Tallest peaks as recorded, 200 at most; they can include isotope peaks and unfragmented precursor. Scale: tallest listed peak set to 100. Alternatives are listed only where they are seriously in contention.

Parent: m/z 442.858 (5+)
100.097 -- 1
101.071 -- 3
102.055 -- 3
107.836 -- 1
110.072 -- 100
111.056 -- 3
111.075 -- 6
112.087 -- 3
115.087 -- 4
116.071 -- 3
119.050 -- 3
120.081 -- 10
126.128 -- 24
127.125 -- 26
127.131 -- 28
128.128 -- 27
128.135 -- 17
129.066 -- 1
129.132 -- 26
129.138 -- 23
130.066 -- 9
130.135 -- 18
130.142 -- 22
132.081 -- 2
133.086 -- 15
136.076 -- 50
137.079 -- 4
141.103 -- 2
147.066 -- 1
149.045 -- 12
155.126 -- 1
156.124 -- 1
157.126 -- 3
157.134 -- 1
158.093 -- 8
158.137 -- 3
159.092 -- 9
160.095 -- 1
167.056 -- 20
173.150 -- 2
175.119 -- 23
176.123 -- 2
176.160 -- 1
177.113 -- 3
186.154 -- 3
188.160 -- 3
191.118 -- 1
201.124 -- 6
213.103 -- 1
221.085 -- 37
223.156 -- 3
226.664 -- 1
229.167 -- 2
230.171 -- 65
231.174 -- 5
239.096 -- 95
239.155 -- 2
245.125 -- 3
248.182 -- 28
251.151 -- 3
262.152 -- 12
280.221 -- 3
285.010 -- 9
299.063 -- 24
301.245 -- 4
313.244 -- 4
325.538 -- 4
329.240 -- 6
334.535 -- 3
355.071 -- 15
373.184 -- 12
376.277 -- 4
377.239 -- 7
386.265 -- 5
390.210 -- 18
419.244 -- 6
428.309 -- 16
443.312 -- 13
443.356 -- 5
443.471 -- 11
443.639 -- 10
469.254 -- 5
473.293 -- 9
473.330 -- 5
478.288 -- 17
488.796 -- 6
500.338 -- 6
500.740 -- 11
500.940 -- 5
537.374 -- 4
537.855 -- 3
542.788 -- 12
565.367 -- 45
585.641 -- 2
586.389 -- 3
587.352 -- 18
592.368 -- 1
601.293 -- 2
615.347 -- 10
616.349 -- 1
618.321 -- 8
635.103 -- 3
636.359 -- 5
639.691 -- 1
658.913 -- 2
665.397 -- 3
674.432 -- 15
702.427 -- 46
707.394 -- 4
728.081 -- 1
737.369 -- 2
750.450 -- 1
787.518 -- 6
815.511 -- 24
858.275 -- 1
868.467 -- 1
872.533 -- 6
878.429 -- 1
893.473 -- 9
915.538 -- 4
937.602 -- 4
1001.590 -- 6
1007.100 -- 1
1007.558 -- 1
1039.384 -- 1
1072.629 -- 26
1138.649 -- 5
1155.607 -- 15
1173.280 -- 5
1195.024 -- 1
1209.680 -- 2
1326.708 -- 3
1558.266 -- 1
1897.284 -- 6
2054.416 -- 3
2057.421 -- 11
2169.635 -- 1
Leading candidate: (tmt)-VVHHLWAYK(tmt)DLQSR [99%]
Mods: a TMT 6/10/11-plex tag on the N-terminus and a TMT 6/10/11-plex tag on K9 | Chemical formula: C97[13C]8H162N26[15N]2O24 | Bond coverage: 11 of 13 | Source protein: Protein NipSnap homolog 1 (NIPSNAP1, Q9BPW8) | Position in protein: 230-243 | Protein's organism: Homo sapiens | Measured neutral mass: 2209.254 Da | Termini: one end was not made by the enzyme
Assignments: imm Q 101.07, imm H 110.07, imm H 13C 111.08, imm R-NH3 112.09, reporter ion 126.13, reporter ion 127.13, reporter ion 127.13, reporter ion 128.13, reporter ion 128.14, reporter ion 129.13, reporter ion 129.14, reporter ion 130.14, reporter ion 130.14, imm Y 136.08, imm Y 13C 137.08, y1-NH3 158.09, imm W 159.09, imm W 13C 160.10, y1 175.12, y1 13C 176.12, int HL-CO 223.16, tag ion 230.17, tag ion 13C 231.17, y2-NH3 245.13, int HL 251.15, y2 262.15, a1 301.25, b1 329.24, b6^3 334.54, y3-NH3 373.18, y3 390.21, b2 428.31, int K(tmt)D 473.29, a3 537.37, b3 565.37, int AYK(tmt) 592.37, y5-NH3 601.29, y5 618.32, int YK(tmt)D 636.36, a4 674.43, b4 702.43, int AYK(tmt)D 707.39, a5 787.52, b5 815.51, b6 1001.59, b7 1072.63, y7 1138.65, y8 1209.68

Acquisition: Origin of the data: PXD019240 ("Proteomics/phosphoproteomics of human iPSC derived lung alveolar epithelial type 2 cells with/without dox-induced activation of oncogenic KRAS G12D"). The sample originates from Homo sapiens. Conditions of this sample: strain: iPSC line with NKX2-1 GFP and SFTPC tdTomato reporters; material: iPSC-derived alveolar epithelial type 2 cells; genotype: doxycycline-inducible KRAS G12D in AAVS1; extract: whole proteome; tmt mix: doxycycline vs vehicle. The peptides result from digestion with trypsin. The experiment used Q Exactive HF-X as its mass spectrometer. Processing: isotope clusters collapsed and converted to charge 1; other peaks left as measured.